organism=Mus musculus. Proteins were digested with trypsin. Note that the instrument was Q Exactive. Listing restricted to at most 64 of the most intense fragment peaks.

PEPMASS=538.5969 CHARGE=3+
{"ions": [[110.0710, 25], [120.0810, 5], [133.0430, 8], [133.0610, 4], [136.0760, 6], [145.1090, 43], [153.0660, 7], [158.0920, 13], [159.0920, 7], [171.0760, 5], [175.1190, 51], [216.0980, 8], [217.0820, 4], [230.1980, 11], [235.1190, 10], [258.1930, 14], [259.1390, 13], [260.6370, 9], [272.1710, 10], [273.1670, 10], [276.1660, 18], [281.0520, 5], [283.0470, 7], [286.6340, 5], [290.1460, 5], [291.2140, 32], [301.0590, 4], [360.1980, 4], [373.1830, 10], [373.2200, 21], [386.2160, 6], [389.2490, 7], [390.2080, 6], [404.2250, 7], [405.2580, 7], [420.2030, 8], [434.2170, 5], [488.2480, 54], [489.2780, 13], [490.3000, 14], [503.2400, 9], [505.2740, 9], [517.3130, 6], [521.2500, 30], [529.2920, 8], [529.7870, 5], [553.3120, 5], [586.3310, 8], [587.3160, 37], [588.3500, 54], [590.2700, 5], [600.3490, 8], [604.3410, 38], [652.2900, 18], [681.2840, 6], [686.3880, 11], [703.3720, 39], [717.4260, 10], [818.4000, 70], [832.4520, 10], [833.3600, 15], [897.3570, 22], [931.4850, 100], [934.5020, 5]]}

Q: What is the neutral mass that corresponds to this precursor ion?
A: 1612.769 Da, where the mass equals 3 times (m/z − 1.00728).

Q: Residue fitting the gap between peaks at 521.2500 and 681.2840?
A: Gap: 160.0340 | Match: cysteine (C) with carbamidomethylation | Residue mass: 160.0306

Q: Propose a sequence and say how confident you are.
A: [iTRAQ4plex]-QM[Oxidation]TC[Carbamidomethyl]TDINTLTR - 0.99

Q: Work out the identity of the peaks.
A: y1 = 175.1190, y2 = 276.1660, y3 = 389.2490, y4 = 490.3000, y5 = 604.3410, y6 = 717.4260, y7 = 832.4520, b1 = 273.1670, b2 = 420.2030, b3 = 521.2500, b4 = 681.2840, b6 = 897.3570, y1-NH3 = 158.0920, y2-NH3 = 259.1390, y5-H2O = 586.3310, y5-NH3 = 587.3160, b3-H2O = 503.2400, b6-CH4SO = 833.3600, imm. C(cam) = 133.0430, intact tag = 145.1090

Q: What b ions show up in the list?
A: b1, b2, b3, b4 and b6.

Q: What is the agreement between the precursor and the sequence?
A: That is an error of +1.1 ppm, since the calculated m/z is 538.5963.